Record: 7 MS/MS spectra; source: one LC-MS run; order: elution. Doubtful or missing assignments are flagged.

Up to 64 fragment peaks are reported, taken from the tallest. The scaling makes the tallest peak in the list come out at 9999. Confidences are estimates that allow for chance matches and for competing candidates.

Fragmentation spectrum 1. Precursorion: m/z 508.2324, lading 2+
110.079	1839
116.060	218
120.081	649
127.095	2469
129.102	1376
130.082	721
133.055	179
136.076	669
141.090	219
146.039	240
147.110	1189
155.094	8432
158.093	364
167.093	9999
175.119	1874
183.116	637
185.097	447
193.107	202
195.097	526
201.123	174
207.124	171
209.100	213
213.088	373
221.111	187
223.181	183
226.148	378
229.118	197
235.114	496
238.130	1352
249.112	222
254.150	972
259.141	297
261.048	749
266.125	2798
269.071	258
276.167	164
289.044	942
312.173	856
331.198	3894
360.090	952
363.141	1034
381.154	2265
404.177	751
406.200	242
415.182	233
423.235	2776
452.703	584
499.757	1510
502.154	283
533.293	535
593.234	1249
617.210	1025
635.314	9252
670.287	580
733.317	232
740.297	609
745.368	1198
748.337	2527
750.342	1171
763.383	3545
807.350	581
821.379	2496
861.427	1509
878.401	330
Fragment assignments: 175.119 y1 +R, 276.167 y2 +T, 423.235 y3 +F, 635.314 y5 +PD, 750.342 y6 +D, 821.379 y7 +A, 266.125 b2 +H(cam)A, 381.154 b3 +D, 593.234 b5 +PD, 740.297 b6 +F, 158.093 y1-NH3, 259.141 y2-NH3, 733.317 y6-NH3, 363.141 b3-H2O, 167.093 a1, 238.130 a2, 213.088 DP internal, 120.081 immonium F
Putative peptide: H(cam)ADPDFTR (confidence 50%) or (cam)-HADPDFTR (confidence 25%)
The site of the modification is ambiguous.

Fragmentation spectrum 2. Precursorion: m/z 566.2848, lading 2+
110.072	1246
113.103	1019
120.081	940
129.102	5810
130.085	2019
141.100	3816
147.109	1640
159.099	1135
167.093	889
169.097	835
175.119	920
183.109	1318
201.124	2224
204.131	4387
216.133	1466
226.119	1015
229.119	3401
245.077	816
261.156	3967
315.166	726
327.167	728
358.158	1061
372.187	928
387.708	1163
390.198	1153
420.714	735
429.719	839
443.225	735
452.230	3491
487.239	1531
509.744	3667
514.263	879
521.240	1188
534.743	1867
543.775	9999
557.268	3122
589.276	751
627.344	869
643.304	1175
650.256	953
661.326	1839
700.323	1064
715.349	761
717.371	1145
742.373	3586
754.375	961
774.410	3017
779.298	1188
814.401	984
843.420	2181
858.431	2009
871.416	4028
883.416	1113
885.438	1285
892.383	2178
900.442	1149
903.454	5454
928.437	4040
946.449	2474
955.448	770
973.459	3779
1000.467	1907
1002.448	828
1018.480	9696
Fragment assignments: -
Putative peptide: not identified

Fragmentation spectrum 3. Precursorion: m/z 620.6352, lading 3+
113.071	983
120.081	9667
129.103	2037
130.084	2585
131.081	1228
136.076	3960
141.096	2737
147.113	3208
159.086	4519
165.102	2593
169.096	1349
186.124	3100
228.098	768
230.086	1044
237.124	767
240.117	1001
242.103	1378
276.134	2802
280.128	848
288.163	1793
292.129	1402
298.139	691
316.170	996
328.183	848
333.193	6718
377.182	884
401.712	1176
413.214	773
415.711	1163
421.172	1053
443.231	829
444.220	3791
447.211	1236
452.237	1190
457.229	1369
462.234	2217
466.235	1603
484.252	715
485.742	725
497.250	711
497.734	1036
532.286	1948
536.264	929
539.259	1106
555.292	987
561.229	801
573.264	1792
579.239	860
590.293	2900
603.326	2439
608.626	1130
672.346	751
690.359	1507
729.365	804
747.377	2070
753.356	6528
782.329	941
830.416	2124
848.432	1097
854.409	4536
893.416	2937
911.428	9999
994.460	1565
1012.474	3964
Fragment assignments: 147.113 y1 +K, 333.193 y2 +W, 462.234 y3 +E, 590.293 y4 +Q, 753.356 y5 +Y, 377.182 y5++, 854.409 y6 +T, 911.428 y7 +G, 1012.474 y8 +T, 276.134 b2 +FQ, 532.286 b4 +K(cam)A, 603.326 b5 +A, 690.359 b6 +S, 747.377 b7 +G, 848.432 b8 +T, 129.103 y1-H2O, 316.170 y2-NH3, 573.264 y4-NH3, 893.416 y7-H2O, 447.211 y7-H2O++, 994.460 y8-H2O, 497.734 y8-H2O++, 444.220 b3-NH3, 672.346 b6-H2O, 729.365 b7-H2O, 830.416 b8-H2O, 415.711 b8-H2O++, 466.235 b9-H2O++, 292.129 YQ internal, 421.172 YQE internal, 120.081 immonium F, 136.076 immonium Y
Putative peptide: FQK(cam)AASGTTGTYQEWK (confidence 70%)

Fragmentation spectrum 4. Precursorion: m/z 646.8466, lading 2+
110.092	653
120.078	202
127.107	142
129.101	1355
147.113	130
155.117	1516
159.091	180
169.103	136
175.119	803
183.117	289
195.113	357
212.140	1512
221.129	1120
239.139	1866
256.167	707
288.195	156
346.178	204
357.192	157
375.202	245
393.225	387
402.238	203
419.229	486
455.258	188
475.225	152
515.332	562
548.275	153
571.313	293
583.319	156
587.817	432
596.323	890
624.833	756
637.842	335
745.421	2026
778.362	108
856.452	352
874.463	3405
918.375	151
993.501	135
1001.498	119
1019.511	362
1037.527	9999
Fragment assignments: 175.119 y1 +R, 515.332 y4 +LNL, 745.421 y6 +TE, 874.463 y7 +E, 1037.527 y8 +Y, 583.319 y9++ +K, 256.167 b2 +(+26)-TK, 419.229 b3 +Y, 548.275 b4 +E, 778.362 b6 +TE, 856.452 y7-H2O, 1019.511 y8-H2O, 239.139 b2-NH3, 637.842 p-H2O++
Putative peptide: (+26)-TKYETELNLR (confidence 60%)

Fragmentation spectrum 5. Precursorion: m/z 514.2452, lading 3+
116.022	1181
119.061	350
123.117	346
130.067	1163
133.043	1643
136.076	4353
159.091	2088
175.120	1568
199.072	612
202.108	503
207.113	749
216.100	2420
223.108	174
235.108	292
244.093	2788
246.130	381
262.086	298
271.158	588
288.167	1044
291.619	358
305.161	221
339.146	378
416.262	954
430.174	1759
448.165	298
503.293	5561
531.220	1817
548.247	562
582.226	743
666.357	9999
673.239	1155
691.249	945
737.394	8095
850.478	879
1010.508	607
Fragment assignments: 175.120 y1 +R, 416.262 y3 +QL, 503.293 y4 +S, 666.357 y5 +Y, 737.394 y6 +A, 850.478 y7 +I, 1010.508 y8 +C(cam), 244.093 b2 +(cam)-GE, 430.174 b3 +W, 531.220 b4 +T, 691.249 b5 +C(cam), 673.239 b5-H2O, 216.100 a2, 207.113 AY-CO internal, 235.108 AY internal, 262.086 TC(cam) internal, 448.165 WTC(cam) internal, 133.043 immonium C(cam), 136.076 immonium Y, 159.091 immonium W
Putative peptide: (cam)-GEWTC(cam)IAYSQLR (confidence 65%) or GE(cam)WTC(cam)IAYSQLR (confidence 10%)
The site of the modification is ambiguous.

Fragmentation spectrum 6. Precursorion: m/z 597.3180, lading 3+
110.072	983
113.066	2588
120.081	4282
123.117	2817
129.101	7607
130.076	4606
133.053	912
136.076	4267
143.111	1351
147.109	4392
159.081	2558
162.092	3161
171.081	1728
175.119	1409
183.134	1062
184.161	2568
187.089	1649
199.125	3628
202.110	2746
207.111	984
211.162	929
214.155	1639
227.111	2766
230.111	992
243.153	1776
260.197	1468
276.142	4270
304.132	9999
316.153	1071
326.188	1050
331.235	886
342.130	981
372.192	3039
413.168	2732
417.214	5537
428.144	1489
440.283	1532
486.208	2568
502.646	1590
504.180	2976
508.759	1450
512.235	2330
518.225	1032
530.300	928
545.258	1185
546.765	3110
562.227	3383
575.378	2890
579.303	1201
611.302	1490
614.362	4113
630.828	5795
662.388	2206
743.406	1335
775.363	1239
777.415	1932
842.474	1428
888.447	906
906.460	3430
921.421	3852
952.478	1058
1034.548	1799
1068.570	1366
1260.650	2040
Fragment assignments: 260.197 y2 +LK, 331.235 y3 +A, 662.388 y6 +SPF, 777.415 y7 +D, 906.460 y8 +E, 1034.548 y9 +K, 1260.650 y11 +PE, 630.828 y11++, 304.132 b2 +(+26)-YN, 417.214 b3 +I, 530.300 b4 +L, 129.101 y1-H2O, 888.447 y8-H2O, 162.092 a1, 120.081 immonium F, 136.076 immonium Y
Putative peptide: (+26)-YNILPEKEDSPFALK (confidence 85%)
Modifications: an acetaldehyde adduct on the N-terminus
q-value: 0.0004
Protein: Pregnancy zone protein (PZP, P20742)
Location: 1336-1350

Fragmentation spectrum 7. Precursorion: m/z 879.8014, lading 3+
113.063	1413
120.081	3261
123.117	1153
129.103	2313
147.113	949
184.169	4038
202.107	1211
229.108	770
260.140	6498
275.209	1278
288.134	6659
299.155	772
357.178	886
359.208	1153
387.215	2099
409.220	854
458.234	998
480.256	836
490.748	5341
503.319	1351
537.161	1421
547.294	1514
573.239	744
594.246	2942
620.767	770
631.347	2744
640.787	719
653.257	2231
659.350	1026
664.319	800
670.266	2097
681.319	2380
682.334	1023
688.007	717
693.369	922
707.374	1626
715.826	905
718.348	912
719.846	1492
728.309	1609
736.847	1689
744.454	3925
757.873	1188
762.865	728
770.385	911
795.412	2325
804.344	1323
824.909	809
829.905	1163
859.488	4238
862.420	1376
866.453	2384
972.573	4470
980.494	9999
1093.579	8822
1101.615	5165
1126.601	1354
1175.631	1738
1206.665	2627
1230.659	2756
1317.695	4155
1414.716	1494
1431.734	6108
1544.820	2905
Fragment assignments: 147.113 y1 +K, 275.209 y2 +K, 503.319 y4 +DL, 744.454 y6 +IQ, 859.488 y7 +D, 972.573 y8 +L, 1101.615 y9 +E, 1230.659 y10 +E, 1317.695 y11 +S, 659.350 y11++, 1431.734 y12 +N, 1544.820 y13 +L, 1175.631 y21++, 288.134 b2 +(+26)-NF, 682.334 b6, 795.412 b7 +I, 866.453 b8 +A, 980.494 b9 +N, 490.748 b9++, 1093.579 b10 +I, 547.294 b10++, 1206.665 b11 +L, 129.103 y1-H2O, 1414.716 y12-NH3, 707.374 y12-H2O++, 664.319 b6-H2O, 824.909 b15-NH3++, 260.140 a2, 359.208 a3, 357.178 DIQ internal, 409.220 ASHI internal, 120.081 immonium F
Putative peptide: (+26)-NFVASHIANILNSEELDIQDLKK (confidence 85%)
Modifications: an acetaldehyde adduct on the N-terminus
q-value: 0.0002
Protein: Apolipoprotein B-100 (APOB, P04114)
Location: 591-613

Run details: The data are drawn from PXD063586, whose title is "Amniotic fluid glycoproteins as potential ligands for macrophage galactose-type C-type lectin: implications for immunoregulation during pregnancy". The sample was sourced from Homo sapiens. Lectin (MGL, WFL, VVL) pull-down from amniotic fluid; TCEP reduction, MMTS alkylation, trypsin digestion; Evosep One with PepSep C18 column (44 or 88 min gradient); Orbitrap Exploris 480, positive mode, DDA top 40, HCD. Digest: trypsin. Note that the instrument was Orbitrap Exploris 480.